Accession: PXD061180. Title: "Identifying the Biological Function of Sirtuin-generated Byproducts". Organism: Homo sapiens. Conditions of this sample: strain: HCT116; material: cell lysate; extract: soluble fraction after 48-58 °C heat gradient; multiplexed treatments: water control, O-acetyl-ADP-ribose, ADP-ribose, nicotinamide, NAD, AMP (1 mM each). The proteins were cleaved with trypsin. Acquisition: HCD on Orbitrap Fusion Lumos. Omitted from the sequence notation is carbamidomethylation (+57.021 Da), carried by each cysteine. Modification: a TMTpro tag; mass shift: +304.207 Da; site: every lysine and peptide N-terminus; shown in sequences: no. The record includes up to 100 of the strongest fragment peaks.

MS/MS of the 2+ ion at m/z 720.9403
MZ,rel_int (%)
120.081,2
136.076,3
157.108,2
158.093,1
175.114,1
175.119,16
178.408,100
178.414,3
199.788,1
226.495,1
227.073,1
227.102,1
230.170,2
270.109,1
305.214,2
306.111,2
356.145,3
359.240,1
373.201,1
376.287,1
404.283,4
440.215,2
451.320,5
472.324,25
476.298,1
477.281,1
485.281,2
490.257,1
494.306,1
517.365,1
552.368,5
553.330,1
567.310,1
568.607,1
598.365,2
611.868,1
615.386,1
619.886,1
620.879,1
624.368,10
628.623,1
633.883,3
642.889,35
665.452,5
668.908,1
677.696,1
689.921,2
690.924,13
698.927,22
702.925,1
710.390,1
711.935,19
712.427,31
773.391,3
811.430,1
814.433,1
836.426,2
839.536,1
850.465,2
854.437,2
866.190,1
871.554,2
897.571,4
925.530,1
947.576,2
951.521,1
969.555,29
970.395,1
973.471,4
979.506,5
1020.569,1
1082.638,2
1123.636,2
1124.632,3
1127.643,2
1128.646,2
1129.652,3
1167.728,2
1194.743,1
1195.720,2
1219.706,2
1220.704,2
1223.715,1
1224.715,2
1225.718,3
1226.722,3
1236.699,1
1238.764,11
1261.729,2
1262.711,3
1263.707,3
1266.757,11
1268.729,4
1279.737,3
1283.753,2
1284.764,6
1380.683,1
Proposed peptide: VLITTDLLAR with a sodium ion in place of a proton (+21.982 Da) (unlocalised) (90%)
Measured neutral mass: 1439.866 Da
Fragment annotation:
175.119  y1
359.240  y3
472.324  y4
811.430  y7
404.283  b1
517.365  b2
969.555  b6
1082.638  b7
1195.720  b8
1266.757  b9
157.108  y1-H2O
158.093  y1-NH3
1020.569  y9-NH3
376.287  a1
1167.728  a8
1238.764  a9
711.935  prec-H2O^2
712.427  prec-NH3^2
305.214  intact tag